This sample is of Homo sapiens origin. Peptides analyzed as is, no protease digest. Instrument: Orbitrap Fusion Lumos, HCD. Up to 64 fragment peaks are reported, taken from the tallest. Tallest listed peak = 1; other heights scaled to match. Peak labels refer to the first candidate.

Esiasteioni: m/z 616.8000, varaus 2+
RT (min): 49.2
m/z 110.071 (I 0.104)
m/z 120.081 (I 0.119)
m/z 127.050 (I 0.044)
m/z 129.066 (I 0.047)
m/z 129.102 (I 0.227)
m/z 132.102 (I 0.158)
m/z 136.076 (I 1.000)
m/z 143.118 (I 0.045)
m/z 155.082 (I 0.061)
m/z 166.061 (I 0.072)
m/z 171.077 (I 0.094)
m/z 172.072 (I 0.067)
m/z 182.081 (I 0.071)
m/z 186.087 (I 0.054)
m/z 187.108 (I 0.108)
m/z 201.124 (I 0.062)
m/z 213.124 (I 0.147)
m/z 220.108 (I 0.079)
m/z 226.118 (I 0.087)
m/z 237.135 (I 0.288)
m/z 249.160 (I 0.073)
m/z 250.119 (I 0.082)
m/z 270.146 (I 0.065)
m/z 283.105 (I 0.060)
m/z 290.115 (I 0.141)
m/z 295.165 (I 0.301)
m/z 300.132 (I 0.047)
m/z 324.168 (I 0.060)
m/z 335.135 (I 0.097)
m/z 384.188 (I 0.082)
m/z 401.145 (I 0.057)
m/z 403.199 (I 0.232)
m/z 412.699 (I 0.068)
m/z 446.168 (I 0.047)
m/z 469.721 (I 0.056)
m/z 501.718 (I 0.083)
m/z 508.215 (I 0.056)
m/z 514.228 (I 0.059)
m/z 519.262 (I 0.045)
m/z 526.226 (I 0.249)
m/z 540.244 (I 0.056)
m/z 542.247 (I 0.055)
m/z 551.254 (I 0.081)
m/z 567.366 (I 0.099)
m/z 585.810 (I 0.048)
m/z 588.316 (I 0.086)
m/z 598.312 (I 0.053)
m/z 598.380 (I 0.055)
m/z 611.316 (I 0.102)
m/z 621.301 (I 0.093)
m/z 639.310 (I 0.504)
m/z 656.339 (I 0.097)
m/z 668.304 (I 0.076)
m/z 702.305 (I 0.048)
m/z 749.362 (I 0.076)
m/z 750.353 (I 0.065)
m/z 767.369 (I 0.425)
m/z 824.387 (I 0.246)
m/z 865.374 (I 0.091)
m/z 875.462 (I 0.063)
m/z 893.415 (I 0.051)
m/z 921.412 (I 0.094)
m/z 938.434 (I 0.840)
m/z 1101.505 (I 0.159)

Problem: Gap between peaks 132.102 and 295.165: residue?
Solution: A gap of 163.063 fits tyrosine (Y), residue mass 163.063.

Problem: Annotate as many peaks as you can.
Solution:
- 132.102: y1 +I
- 295.165: y2 +Y
- 237.135: b2 +VH
- 324.168: b3 +S
- 526.226: b5 +SD
- 639.310: b6 +L
- 767.369: b7 +Q
- 384.188: b7++
- 824.387: b8 +G
- 412.699: b8++
- 938.434: b9 +N
- 469.721: b9++
- 1101.505: b10 +Y
- 551.254: b10++
- 508.215: b5-H2O
- 621.301: b6-H2O
- 749.362: b7-H2O
- 921.412: b9-NH3
- 542.247: b10-H2O++
- 611.316: a6
- 172.072: internal GN
- 186.087: internal QG
- 300.132: internal QGN
- 335.135: internal GNY
- 110.071: H immonium
- 136.076: Y immonium

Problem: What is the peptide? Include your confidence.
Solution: VHSSDLQGNYI 99%

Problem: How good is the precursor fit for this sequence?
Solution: theoretical_mz=616.7989; error=+1.7 ppm.